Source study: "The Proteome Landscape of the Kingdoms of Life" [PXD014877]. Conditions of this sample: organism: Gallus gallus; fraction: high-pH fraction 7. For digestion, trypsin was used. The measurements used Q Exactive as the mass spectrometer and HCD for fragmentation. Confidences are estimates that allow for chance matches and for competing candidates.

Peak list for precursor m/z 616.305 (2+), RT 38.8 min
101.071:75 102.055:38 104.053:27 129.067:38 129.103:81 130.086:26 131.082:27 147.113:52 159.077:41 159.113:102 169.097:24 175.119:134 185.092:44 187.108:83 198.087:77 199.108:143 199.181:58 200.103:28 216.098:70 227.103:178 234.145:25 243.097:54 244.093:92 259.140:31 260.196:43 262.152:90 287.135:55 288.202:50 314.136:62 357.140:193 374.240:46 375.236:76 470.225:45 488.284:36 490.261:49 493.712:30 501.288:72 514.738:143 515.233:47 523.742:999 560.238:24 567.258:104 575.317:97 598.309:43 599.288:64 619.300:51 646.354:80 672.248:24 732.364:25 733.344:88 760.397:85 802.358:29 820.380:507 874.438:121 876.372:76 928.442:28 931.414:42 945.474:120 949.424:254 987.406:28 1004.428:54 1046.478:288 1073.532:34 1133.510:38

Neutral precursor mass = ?
1230.595 Da [(m/z − 1.00728) × 2].

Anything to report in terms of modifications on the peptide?
No modifications to list.

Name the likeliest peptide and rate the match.
ASGAANNASAELR
ID confidence: almost certain, 99%
Lower-ranked matches: none in contention

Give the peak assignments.
102.055 → E immonium
131.082 → a2
159.077 → b2
175.119 → y1
198.087 → b3-H2O
216.098 → b3
259.140 → a4
287.135 → b4
288.202 → y2
488.284 → y4
575.317 → y5
646.354 → y6
760.397 → y7
874.438 → y8
928.442 → y9-NH3
945.474 → y9
1073.532 → y11

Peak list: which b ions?
b2, b3 and b4.

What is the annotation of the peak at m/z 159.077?
Assignment for m/z 159.077: b2, i.e. the first 2 residues (AS), charge 1+.

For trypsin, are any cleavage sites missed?
No, none.

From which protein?
Cytoplasmic dynein 1 light intermediate chain 1 (DYNC1LI1, Q90828, Gallus gallus), residues 15 to 27.